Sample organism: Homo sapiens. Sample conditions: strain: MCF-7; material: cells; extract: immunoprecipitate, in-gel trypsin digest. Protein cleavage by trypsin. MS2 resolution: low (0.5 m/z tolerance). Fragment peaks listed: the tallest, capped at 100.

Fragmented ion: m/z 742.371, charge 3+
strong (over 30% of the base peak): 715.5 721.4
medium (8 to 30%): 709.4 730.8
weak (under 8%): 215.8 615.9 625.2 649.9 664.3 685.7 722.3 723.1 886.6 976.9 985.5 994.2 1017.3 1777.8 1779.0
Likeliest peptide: unknown
Observed mass: 2224.091 Da